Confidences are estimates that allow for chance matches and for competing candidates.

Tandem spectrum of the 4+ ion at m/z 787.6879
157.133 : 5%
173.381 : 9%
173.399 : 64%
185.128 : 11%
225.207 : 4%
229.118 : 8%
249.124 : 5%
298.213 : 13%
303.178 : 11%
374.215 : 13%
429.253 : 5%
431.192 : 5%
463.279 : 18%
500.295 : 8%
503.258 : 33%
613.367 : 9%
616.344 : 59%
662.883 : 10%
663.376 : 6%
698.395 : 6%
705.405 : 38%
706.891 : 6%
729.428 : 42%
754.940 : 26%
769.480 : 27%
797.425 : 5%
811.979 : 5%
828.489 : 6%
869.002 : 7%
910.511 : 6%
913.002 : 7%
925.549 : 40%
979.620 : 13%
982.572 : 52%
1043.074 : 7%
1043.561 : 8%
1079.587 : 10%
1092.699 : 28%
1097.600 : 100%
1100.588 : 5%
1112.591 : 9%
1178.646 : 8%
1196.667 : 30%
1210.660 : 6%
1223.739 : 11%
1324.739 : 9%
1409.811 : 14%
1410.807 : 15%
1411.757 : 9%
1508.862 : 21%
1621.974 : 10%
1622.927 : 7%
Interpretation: IALMAIRPLIMGEVIDSQVDGPVLIEAGAR
Assignment confidence: confident
Chemical formula: C139H239N37O41S2; Error: +0.9 ppm; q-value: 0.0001; Source protein: Glucose-1-phosphate thymidylyltransferase (rmlA, A0A0D8FY68); Residues: 235-264; Organism: Ferrimicrobium acidiphilum; Stretches of unproven order: I1-A2, I6-R7, P8-L9, G12-E13, I15-D16, G28-R30
Ion assignments:
157.133 : 5% (a(2))
173.381 : 9% (none)
173.399 : 64% (none)
185.128 : 11% (b(2))
225.207 : 4% (none)
229.118 : 8% (internal-EV)
249.124 : 5% (none)
298.213 : 13% (b(3))
303.178 : 11% (y(3))
374.215 : 13% (y(4))
429.253 : 5% (b(4))
431.192 : 5% (none)
463.279 : 18% (y(9)++)
500.295 : 8% (b(5))
503.258 : 33% (y(5))
613.367 : 9% (none)
616.344 : 59% (y(6))
662.883 : 10% (none)
663.376 : 6% (none)
698.395 : 6% (none)
705.405 : 38% (b(13)++)
706.891 : 6% (none)
729.428 : 42% (y(7))
754.940 : 26% (b(14)++)
769.480 : 27% (b(7))
797.425 : 5% (none)
811.979 : 5% (none)
828.489 : 6% (y(8))
869.002 : 7% (b(16)++)
910.511 : 6% (none)
913.002 : 7% (none)
925.549 : 40% (y(9))
979.620 : 13% (b(9))
982.572 : 52% (y(10))
1043.074 : 7% (none)
1043.561 : 8% (none)
1079.587 : 10% (y(11)-H2O)
1092.699 : 28% (b(10))
1097.600 : 100% (y(11))
1100.588 : 5% (none)
1112.591 : 9% (none)
1178.646 : 8% (y(12)-H2O)
1196.667 : 30% (y(12))
1210.660 : 6% (none)
1223.739 : 11% (b(11))
1324.739 : 9% (y(13))
1409.811 : 14% (b(13))
1410.807 : 15% (b(13) iso1)
1411.757 : 9% (y(14))
1508.862 : 21% (b(14))
1621.974 : 10% (none)
1622.927 : 7% (none)

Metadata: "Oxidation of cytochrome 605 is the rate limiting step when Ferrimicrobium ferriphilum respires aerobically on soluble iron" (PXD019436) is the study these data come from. This one is from Ferrimicrobium acidiphilum DSM 19497. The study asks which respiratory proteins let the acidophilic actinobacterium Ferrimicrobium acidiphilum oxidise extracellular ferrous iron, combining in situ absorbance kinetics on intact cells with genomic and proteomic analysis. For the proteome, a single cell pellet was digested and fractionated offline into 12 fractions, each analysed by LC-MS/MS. Recorded for this sample: run type: fraction series; strain: DSM 19497; material: cells; fraction: basic reverse phase fraction 06. The sample was digested using trypsin. The instrument was Orbitrap Fusion, and the fragmentation method was HCD.